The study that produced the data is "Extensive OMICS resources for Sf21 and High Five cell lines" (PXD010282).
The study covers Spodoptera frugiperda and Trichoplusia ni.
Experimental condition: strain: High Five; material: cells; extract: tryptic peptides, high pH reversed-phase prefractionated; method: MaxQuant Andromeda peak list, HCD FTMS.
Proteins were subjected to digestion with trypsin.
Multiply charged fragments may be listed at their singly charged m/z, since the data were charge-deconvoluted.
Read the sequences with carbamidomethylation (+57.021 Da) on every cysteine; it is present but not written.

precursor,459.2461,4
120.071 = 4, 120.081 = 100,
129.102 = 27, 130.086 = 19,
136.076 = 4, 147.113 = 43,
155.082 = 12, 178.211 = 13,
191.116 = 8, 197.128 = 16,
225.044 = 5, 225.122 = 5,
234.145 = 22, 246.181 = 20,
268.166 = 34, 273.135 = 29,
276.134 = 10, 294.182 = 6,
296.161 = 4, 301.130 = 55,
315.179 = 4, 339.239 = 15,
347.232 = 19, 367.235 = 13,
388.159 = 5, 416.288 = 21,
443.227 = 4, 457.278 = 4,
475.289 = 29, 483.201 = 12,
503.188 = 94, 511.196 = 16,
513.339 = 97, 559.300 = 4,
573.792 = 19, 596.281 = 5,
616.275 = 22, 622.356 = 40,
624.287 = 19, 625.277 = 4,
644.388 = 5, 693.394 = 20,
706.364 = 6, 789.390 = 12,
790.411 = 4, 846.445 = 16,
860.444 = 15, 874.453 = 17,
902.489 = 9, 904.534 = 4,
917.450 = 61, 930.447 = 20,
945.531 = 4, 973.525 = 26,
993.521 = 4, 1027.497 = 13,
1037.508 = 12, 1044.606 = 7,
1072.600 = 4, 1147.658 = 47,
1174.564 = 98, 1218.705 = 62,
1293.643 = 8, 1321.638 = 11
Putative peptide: HYSDLASRPFFPGLVK [almost certain]
Molecular formula: C87H128N22O22; Theoretical neutral mass: 1832.9574 Da; Precursor mass error: -1.1 ppm; Bonds covered: 12 of 15; Taxon: Trichoplusia ni; Order taken from the database: H1-Y2, S7-R8, G13-L14
Peak labels:
120.071 = 4 [unassigned], 120.081 = 100 [F immonium],
129.102 = 27 [y1-H2O], 130.086 = 19 [y1-NH3],
136.076 = 4 [Y immonium], 147.113 = 43 [y1],
155.082 = 12 [int. PG], 178.211 = 13 [unassigned],
191.116 = 8 [unassigned], 197.128 = 16 [unassigned],
225.044 = 5 [unassigned], 225.122 = 5 [unassigned],
234.145 = 22 [unassigned], 246.181 = 20 [y2],
268.166 = 34 [int. PGL], 273.135 = 29 [a2],
276.134 = 10 [unassigned], 294.182 = 6 [unassigned],
296.161 = 4 [unassigned], 301.130 = 55 [b2],
315.179 = 4 [int. ASR], 339.239 = 15 [unassigned],
347.232 = 19 [unassigned], 367.235 = 13 [int. PGLV],
388.159 = 5 [b3], 416.288 = 21 [y4],
443.227 = 4 [unassigned], 457.278 = 4 [unassigned],
475.289 = 29 [unassigned], 483.201 = 12 [unassigned],
503.188 = 94 [b4], 511.196 = 16 [unassigned],
513.339 = 97 [y5], 559.300 = 4 [unassigned],
573.792 = 19 [unassigned], 596.281 = 5 [unassigned],
616.275 = 22 [b5], 622.356 = 40 [unassigned],
624.287 = 19 [unassigned], 625.277 = 4 [unassigned],
644.388 = 5 [unassigned], 693.394 = 20 [unassigned],
706.364 = 6 [unassigned], 789.390 = 12 [unassigned],
790.411 = 4 [unassigned], 846.445 = 16 [unassigned],
860.444 = 15 [unassigned], 874.453 = 17 [unassigned],
902.489 = 9 [unassigned], 904.534 = 4 [y8],
917.450 = 61 [unassigned], 930.447 = 20 [b8],
945.531 = 4 [unassigned], 973.525 = 26 [unassigned],
993.521 = 4 [unassigned], 1027.497 = 13 [b9],
1037.508 = 12 [unassigned], 1044.606 = 7 [unassigned],
1072.600 = 4 [unassigned], 1147.658 = 47 [y10],
1174.564 = 98 [b10], 1218.705 = 62 [y11],
1293.643 = 8 [a11], 1321.638 = 11 [b11]